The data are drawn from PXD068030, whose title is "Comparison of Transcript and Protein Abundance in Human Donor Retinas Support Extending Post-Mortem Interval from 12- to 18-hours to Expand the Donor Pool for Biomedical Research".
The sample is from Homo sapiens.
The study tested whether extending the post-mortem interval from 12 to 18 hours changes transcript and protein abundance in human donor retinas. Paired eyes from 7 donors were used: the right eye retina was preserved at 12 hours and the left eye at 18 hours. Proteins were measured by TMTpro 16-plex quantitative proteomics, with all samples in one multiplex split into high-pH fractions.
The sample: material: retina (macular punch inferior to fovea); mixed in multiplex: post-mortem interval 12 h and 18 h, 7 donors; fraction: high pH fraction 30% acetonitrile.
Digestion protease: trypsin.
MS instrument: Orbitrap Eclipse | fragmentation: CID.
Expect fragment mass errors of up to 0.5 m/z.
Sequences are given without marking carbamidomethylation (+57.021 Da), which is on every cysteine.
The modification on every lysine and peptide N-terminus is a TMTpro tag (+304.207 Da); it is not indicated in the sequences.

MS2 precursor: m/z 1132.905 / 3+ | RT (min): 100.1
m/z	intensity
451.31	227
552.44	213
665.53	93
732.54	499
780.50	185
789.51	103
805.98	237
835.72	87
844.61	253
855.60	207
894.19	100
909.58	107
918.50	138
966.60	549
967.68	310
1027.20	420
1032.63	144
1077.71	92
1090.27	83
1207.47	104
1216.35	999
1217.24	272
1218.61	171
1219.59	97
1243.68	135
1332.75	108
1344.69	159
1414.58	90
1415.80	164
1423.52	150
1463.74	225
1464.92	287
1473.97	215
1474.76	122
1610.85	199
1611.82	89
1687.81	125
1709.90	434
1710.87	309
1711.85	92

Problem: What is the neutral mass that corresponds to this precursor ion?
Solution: 3395.693 Da, which is the difference m/z − 1.00728 multiplied by 3.

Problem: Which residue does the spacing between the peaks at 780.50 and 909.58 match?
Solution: The spacing comes out at 129.08. That corresponds to glutamate (E), residue mass 129.04.

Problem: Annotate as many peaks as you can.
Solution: 451.31 [y1 +K] | 552.44 [y2 +T] | 665.53 [y3 +L] | 780.50 [y4 +D] | 909.58 [y5 +E] | 966.60 [y6 +G] | 1243.68 [y8 +NY] | 1344.69 [y9 +T] | 1415.80 [y10 +A] | 1687.81 [y13 +GSQ] | 844.61 [y13^2] | 894.19 [y14^2 +V] | 1090.27 [y17^2 +NMF] | 789.51 [b4] | 918.50 [b5 +E] | 1032.63 [b6 +N] | 1218.61 [b7 +W] | 1332.75 [b8 +N] | 1463.74 [b9 +M] | 732.54 [b9^2] | 1610.85 [b10 +F] | 805.98 [b10^2] | 1709.90 [b11 +V] | 855.60 [b11^2] | 1027.20 [b15^2] | 1077.71 [b16^2 +T] | 1216.35 [b18^2 +NY] | 1423.52 [b22^2] | 1464.92 [b23-H2O^2] | 1473.97 [b23^2 or y23-NH3^2] | 1219.59 [b7 iso1] | 1611.82 [b10 iso1] | 1710.87 [b11 iso1]

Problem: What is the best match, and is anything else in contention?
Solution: EEILENWNMFVGSQATNYGEDLTK
Certainty: 0.99

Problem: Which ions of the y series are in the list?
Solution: y1, y2, y3, y4, y5, y6, y8, y9, y10, y13, y14 and y17.